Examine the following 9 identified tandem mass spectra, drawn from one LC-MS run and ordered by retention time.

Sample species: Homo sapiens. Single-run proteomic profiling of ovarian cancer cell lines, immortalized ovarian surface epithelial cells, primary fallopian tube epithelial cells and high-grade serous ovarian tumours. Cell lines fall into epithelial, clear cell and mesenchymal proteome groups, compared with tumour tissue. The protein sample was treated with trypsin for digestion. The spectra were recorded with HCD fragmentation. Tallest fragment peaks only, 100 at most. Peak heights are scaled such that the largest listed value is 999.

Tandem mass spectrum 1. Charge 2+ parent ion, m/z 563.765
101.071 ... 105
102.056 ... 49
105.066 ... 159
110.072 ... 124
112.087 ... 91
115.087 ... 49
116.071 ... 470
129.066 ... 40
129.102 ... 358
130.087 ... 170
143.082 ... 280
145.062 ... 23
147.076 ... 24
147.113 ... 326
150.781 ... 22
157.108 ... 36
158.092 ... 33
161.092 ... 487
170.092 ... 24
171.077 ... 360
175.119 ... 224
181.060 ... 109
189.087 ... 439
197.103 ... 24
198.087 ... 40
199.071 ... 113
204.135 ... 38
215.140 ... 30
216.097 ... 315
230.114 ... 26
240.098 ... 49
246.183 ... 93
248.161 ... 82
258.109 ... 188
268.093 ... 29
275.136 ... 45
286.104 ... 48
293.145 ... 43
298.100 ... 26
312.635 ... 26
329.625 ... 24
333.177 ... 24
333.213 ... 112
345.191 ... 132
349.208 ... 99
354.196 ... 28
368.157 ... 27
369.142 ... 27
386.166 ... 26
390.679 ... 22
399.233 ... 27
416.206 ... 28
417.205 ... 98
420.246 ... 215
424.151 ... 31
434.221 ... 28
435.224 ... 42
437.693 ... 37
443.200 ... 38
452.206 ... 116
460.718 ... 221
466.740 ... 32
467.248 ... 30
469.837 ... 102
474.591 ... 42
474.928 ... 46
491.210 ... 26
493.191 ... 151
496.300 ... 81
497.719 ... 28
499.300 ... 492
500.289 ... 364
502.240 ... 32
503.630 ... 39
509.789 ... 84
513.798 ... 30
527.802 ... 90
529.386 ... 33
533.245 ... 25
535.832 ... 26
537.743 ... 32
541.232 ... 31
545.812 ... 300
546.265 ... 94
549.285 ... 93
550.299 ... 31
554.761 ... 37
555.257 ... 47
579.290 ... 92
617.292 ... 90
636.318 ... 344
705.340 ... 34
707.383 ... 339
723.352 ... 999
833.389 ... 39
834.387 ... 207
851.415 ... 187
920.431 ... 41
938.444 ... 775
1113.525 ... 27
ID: STSQSSESSVK
P(correct): 99%
Explained intensity: 52%
Organism: Homo sapiens
Peak annotations:
101.071	imm. Q
102.056	imm. E
129.102	y1-H2O
130.087	y1-NH3
147.113	y1
161.092	a2
171.077	b2-H2O
189.087	b2
198.087	internal-SQ-H2O
216.097	internal-SQ
246.183	y2
258.109	b3-H2O
333.213	y3
386.166	b4-H2O
417.205	y8-H2O 2+
420.246	y4
460.718	y9-H2O 2+
491.210	b5
549.285	y5
554.761	precursor-H2O 2+
555.257	precursor-NH3 2+
636.318	y6
705.340	y7-H2O
723.352	y7
834.387	y8-NH3
851.415	y8
920.431	y9-H2O
938.444	y9

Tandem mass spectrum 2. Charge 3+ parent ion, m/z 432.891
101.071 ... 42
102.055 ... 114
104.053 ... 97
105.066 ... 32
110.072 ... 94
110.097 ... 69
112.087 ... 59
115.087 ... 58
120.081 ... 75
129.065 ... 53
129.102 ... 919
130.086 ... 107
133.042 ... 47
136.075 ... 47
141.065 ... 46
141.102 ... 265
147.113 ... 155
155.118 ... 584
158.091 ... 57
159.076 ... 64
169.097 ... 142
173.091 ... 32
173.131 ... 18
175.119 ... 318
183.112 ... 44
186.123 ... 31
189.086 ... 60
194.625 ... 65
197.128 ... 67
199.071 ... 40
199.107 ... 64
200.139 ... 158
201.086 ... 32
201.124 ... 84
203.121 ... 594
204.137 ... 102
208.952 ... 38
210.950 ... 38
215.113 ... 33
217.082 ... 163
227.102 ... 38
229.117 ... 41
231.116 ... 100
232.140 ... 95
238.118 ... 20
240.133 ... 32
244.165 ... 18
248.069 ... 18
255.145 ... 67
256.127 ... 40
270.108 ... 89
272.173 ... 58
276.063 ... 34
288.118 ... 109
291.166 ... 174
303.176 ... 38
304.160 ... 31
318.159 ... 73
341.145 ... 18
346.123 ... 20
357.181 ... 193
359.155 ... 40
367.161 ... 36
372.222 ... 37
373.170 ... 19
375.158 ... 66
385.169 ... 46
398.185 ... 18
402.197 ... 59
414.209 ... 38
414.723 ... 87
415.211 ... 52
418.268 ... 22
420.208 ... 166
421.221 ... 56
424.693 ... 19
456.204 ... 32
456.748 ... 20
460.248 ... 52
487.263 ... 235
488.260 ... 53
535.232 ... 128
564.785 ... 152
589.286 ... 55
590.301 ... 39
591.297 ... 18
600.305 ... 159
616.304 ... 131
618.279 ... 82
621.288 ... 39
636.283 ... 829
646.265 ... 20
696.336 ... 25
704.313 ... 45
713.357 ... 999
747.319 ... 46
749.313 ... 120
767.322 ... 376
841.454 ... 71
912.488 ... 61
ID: PASQ(+0.98)AKPESQPR
P(correct): 99%
Explained intensity: 33%
Peak annotations:
101.071	imm. Q
102.055	imm. E
112.087	imm. R-NH3
141.102	a2
158.091	y1-NH3
169.097	b2
175.119	y1
238.118	b3-H2O
255.145	y2-NH3
256.127	b3
270.108	internal-ASQ(+0.98)-H2O
272.173	y2
288.118	internal-ASQ(+0.98)
357.181	y6 2+
359.155	internal-ASQ(+0.98)A
367.161	b4-H2O
385.169	b4
456.204	b5
456.748	y8 2+
487.263	y4
564.785	y10 2+
591.297	y11-H2O 2+
600.305	y11 2+
616.304	y5
696.336	y6-NH3
713.357	y6
841.454	y7
912.488	y8

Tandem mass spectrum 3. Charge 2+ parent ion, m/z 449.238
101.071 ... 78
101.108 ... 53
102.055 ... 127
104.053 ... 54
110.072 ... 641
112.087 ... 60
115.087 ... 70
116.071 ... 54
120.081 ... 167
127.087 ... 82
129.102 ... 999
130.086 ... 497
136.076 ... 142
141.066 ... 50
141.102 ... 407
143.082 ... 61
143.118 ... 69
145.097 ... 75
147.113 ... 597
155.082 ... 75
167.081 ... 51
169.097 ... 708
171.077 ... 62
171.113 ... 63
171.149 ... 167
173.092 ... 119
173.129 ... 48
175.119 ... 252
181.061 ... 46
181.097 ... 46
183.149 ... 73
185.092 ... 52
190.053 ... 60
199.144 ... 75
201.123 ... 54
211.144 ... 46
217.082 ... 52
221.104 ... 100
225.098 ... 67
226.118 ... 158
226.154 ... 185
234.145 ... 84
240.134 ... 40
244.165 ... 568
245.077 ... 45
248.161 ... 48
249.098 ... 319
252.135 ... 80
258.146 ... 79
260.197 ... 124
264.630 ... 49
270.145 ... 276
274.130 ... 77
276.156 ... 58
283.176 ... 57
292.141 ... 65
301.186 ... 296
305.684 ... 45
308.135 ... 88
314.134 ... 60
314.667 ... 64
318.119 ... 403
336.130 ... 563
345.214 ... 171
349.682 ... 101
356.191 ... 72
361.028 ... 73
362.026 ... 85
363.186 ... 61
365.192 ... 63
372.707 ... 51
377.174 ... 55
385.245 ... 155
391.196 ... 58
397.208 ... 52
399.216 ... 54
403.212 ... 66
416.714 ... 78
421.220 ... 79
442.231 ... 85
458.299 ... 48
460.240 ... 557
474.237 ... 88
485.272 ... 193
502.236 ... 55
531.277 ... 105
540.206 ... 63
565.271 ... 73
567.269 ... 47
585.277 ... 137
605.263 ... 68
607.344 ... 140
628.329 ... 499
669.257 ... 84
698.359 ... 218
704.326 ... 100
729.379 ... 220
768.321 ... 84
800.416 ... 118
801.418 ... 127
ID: PATPAPSEK
P(correct): 99%
Explained intensity: 39%
Organism: Homo sapiens
Peak annotations:
101.108	imm. K
102.055	imm. E
129.102	y1-H2O
130.086	y1-NH3
141.102	a2
147.113	y1
169.097	b2
252.135	b3-H2O
258.146	y2-H2O
270.145	b3
276.156	y2
314.134	internal-PSE
314.667	y6 2+
356.191	y7-H2O 2+
363.186	y3
365.192	y7 2+
442.231	y4-H2O
460.240	y4
531.277	y5
628.329	y6
729.379	y7
800.416	y8

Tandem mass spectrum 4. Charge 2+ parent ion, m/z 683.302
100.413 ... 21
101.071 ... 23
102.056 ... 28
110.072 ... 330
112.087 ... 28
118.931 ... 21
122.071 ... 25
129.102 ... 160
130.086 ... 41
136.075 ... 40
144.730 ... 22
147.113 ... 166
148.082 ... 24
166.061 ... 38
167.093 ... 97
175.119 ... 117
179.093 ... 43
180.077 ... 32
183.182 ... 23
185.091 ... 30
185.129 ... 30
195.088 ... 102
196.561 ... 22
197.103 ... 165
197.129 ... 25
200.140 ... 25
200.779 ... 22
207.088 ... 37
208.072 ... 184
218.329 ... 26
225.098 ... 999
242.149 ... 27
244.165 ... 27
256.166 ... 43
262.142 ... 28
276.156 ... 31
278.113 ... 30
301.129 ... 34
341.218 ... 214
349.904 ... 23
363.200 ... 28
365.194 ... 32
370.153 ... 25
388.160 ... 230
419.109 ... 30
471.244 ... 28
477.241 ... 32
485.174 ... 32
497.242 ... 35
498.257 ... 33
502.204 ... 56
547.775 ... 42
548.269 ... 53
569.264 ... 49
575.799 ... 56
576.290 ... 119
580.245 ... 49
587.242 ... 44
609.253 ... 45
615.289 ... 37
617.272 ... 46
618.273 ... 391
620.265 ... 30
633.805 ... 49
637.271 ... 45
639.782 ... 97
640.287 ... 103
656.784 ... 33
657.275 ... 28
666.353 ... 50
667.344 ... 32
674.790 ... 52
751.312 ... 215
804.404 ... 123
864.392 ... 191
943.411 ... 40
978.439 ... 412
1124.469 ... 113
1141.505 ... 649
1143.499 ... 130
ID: SHYNINC(+57.02)NSTR
P(correct): 99%
Explained intensity: 57%
Organism: Homo sapiens
Peak annotations:
110.072	imm. H
112.087	imm. R-NH3
136.075	imm. Y
175.119	y1
197.103	a2
207.088	b2-H2O
225.098	b2
278.113	internal-YN
301.129	internal-HY
363.200	y3
370.153	b3-H2O
388.160	b3
477.241	y4
485.174	b4-NH3
502.204	b4
587.242	b10-H2O 2+
615.289	b5
637.271	y5
639.782	y10 2+
640.287	y10 2+ iso1
674.790	precursor-NH3 2+
751.312	y6
864.392	y7
978.439	y8
1124.469	y9-NH3
1141.505	y9

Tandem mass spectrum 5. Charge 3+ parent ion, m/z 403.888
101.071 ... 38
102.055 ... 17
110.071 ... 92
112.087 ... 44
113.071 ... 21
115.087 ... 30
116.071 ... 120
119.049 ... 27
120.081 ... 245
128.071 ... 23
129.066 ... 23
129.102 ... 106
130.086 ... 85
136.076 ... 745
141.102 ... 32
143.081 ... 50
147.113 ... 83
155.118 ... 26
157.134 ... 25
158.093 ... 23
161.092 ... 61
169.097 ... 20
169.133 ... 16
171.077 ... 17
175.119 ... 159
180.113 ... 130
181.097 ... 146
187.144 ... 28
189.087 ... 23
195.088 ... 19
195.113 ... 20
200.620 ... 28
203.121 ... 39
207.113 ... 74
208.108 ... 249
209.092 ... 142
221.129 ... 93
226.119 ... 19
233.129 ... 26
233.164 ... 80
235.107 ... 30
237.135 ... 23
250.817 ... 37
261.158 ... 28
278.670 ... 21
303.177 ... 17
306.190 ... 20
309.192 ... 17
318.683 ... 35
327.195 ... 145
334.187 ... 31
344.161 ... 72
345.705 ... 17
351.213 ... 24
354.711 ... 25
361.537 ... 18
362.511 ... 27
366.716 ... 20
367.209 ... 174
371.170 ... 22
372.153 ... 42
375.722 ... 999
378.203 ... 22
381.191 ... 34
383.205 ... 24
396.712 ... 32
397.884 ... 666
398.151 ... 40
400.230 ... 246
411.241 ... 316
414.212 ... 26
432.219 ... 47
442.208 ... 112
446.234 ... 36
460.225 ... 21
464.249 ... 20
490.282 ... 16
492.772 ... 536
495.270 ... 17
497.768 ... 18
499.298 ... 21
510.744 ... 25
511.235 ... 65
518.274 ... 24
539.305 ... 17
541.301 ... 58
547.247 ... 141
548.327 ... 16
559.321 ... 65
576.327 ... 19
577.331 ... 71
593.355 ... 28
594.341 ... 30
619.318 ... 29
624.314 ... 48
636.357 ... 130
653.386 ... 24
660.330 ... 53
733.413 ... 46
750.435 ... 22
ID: QPYAPPRPGAR
P(correct): 99%
Explained intensity: 66%
Organism: Homo sapiens
Peak annotations:
101.071	a1
112.087	imm. R-NH3
129.066	internal-GA
136.076	imm. Y
141.102	internal-AP-CO
158.093	y1-NH3
169.097	internal-AP
175.119	y1
195.113	internal-PP
200.620	y4 2+
207.113	internal-YA-CO
208.108	b2-H2O
209.092	b2-NH3
226.119	b2
235.107	internal-YA
278.670	y5 2+
303.177	y3
318.683	y6-NH3 2+
327.195	y6 2+
351.213	internal-PPR
367.209	y7-NH3 2+
371.170	b3-H2O
372.153	b3-NH3
375.722	y7 2+
383.205	y4-NH3
396.712	b7-H2O 2+
397.884	precursor-H2O 3+
400.230	y4
411.241	y8 2+
442.208	b4-H2O
460.225	b4
492.772	y9 2+
518.274	b10 2+
539.305	y5-NH3
541.301	y10 2+
576.327	internal-PPRPGA
636.357	y6-NH3
653.386	y6
733.413	y7-NH3
750.435	y7

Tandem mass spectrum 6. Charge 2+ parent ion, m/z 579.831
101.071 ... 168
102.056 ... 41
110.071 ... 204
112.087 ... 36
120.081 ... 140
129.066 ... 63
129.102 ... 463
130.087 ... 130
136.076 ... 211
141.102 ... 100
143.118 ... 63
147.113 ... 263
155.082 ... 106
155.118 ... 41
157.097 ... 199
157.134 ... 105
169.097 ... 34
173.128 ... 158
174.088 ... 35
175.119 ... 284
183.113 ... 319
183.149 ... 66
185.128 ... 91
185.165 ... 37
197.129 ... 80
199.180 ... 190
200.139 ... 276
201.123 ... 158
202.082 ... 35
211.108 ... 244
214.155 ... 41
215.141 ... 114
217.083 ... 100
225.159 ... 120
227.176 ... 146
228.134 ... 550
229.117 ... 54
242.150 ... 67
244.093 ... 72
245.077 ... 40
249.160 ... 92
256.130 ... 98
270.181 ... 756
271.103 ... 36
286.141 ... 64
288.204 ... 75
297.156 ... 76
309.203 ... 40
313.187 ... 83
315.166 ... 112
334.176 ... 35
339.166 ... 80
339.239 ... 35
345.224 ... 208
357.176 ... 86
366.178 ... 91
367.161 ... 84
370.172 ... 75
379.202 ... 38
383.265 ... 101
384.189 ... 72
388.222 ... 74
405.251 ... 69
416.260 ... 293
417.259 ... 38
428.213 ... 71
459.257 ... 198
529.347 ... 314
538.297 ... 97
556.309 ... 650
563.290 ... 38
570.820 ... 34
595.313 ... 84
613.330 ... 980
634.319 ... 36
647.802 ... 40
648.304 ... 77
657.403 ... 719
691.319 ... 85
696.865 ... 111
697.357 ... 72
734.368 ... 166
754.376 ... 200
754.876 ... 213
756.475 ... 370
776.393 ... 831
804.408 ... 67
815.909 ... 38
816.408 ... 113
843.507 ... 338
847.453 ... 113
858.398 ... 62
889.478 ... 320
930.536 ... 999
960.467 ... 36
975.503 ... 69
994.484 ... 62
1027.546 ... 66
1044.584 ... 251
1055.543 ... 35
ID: LNSSVQLAGLR as its M+1 isotope
P(correct): 90%
Explained intensity: 34%
Organism: Homo sapiens
Peak annotations:
101.071	imm. Q
112.087	imm. R-NH3
175.119	y1
200.139	a2
211.108	b2-NH3
228.134	b2
242.150	internal-LAG
288.204	y2
297.156	b3-H2O
313.187	internal-QLA
315.166	b3
345.224	y3
384.189	b4-H2O
416.260	y4
529.347	y5
570.820	precursor-NH3 2+
657.403	y6
756.475	y7
843.507	y8
930.536	y9
1027.546	y10-NH3
1044.584	y10

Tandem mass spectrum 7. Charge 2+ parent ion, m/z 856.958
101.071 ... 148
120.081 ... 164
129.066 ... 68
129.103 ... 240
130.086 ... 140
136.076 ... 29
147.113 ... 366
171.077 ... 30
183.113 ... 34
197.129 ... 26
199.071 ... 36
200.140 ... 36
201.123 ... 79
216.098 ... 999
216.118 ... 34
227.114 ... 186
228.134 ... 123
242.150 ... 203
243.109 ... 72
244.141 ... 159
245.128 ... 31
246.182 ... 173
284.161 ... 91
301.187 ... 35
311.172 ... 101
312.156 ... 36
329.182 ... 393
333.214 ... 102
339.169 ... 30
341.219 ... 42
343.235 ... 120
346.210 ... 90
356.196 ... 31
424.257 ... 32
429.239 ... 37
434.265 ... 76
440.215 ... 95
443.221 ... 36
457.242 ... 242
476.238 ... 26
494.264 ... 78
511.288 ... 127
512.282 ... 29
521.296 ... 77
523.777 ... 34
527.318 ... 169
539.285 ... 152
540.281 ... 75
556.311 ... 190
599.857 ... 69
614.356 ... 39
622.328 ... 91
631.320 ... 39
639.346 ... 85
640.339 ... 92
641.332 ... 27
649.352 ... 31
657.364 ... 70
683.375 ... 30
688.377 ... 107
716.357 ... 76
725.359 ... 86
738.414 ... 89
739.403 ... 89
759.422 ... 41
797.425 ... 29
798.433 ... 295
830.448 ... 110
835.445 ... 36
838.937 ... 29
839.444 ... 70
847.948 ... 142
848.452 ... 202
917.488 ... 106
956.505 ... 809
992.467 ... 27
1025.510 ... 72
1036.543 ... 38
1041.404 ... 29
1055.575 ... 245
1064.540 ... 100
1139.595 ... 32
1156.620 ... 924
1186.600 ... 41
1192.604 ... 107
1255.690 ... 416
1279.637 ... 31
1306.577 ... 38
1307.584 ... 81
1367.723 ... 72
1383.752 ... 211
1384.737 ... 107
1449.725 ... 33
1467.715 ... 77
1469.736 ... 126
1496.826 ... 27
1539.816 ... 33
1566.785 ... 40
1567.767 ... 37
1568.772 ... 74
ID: TNIQVTVTGPSSPSPVK as its M+1 isotope
P(correct): 90%
Explained intensity: 69%
Organism: Homo sapiens
Peak annotations:
101.071	imm. Q
129.103	y1-H2O
130.086	y1-NH3
147.113	y1
183.113	internal-VT-H2O
197.129	internal-PV
199.071	b2-NH3
200.140	internal-NI-CO
201.123	internal-VT
216.098	b2
228.134	internal-NI
242.150	internal-IQ
246.182	y2
284.161	internal-SPV
301.187	a3
311.172	b3-H2O
312.156	b3-NH3
329.182	b3
341.219	internal-IQV
343.235	y3
356.196	internal-NIQ
440.215	b4-NH3
457.242	b4
527.318	y5
539.285	b5-NH3
556.311	b5
614.356	y6
639.346	b6-H2O
640.339	b6-NH3
657.364	b6
683.375	y7-H2O
738.414	b7-H2O
739.403	b7-NH3
797.425	y16-NH3 2+
798.433	y8
847.948	precursor-NH3 2+
848.452	precursor-NH3 2+ iso1
956.505	y10
1055.575	y11
1139.595	y12-NH3
1156.620	y12
1255.690	y13
1383.752	y14
1449.725	b15-NH3
1496.826	y15

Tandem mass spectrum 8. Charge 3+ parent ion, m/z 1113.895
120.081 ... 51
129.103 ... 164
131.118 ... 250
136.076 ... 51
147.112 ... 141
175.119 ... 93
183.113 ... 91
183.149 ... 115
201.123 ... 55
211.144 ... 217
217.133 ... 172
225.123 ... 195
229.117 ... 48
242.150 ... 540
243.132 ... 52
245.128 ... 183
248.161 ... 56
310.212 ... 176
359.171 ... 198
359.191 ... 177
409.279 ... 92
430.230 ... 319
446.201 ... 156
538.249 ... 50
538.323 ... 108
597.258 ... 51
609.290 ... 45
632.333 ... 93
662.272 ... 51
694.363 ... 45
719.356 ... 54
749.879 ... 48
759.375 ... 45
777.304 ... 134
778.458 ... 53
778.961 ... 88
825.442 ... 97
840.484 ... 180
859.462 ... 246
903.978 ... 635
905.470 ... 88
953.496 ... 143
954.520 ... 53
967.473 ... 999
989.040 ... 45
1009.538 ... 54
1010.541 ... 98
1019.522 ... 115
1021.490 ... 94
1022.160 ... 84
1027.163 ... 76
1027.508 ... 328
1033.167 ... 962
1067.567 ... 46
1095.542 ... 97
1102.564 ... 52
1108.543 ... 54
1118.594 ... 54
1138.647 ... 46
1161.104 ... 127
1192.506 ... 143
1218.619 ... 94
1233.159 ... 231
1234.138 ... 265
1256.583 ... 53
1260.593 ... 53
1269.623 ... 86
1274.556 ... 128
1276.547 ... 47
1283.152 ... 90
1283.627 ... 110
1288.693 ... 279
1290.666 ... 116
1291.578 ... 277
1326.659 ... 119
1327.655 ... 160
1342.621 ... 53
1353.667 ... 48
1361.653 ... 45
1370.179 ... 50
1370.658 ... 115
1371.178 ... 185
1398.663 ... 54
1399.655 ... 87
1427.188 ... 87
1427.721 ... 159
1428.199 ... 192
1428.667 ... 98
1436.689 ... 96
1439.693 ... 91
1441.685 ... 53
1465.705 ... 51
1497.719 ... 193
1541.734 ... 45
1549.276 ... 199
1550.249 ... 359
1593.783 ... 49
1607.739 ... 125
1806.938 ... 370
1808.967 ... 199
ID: LQPFNSSEDSTNLVPLVVESSKPPEVDAPDK as its M+1 isotope
P(correct): 90%
Explained intensity: 47%
Organism: Homo sapiens
Peak annotations:
120.081	imm. F
129.103	y1-H2O
147.112	y1
225.123	b2-NH3
242.150	b2
310.212	internal-LVP
359.171	internal-PFN
359.191	y3
409.279	internal-VPLV
430.230	y4
446.201	internal-PFNS
538.249	internal-PPEVD
538.323	internal-PLVVE
609.290	internal-PPEVDA
662.272	internal-PFNSSE
903.978	y17 2+
953.496	y18 2+
967.473	y9
1033.167	y29 3+
1161.104	y22 2+
1218.619	y23 2+
1269.623	y12
1283.152	y24 2+
1326.659	y25 2+
1361.653	y26-NH3 2+
1370.179	y26 2+
1398.663	y13
1399.655	y13 iso1
1427.188	y27 2+
1497.719	y14
1549.276	y29 2+
1806.938	y17

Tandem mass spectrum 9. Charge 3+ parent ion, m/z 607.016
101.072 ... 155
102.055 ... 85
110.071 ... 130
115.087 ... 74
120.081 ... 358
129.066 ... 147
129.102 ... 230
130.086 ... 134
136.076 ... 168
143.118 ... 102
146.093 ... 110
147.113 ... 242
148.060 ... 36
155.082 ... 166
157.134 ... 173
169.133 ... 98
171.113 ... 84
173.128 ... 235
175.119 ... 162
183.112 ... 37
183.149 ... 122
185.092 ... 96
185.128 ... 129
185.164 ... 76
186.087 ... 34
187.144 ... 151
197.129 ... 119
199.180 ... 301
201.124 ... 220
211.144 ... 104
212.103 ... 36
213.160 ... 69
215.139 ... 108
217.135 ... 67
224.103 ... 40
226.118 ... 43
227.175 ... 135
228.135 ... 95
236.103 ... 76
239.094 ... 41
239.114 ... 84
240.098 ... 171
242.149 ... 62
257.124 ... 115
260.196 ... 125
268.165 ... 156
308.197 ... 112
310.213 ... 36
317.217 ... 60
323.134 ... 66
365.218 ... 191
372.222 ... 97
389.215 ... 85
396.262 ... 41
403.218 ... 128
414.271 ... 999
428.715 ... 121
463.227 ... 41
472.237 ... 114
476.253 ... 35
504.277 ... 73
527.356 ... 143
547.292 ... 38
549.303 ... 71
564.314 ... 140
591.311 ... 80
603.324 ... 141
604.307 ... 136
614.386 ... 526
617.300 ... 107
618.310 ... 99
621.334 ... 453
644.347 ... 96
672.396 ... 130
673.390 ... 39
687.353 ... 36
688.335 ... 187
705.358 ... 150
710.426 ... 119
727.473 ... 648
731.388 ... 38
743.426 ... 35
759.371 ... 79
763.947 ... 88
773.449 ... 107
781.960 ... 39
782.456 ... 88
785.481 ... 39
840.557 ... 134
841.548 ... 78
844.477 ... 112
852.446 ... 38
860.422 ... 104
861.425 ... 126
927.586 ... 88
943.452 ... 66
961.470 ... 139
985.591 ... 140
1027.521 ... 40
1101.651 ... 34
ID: QQPPLGPSSSLLSLPGLK
P(correct): 99%
Explained intensity: 45%
Organism: Homo sapiens
Peak annotations:
101.072	a1
129.102	y1-H2O
130.086	y1-NH3
147.113	y1
239.114	b2-H2O
240.098	b2-NH3
257.124	b2
260.196	y2
268.165	internal-PLG
308.197	internal-PPL
317.217	y3
365.218	internal-PPLG
396.262	y4-H2O
414.271	y4
472.237	internal-PSSSL
527.356	y5
547.292	b5-NH3
549.303	internal-PPLGPS
564.314	b5
603.324	b6-H2O
604.307	b6-NH3
614.386	y6
621.334	b6
727.473	y7
773.449	y16-NH3 2+
781.960	y16 2+
840.557	y8
927.586	y9
961.470	b10-H2O
1101.651	y11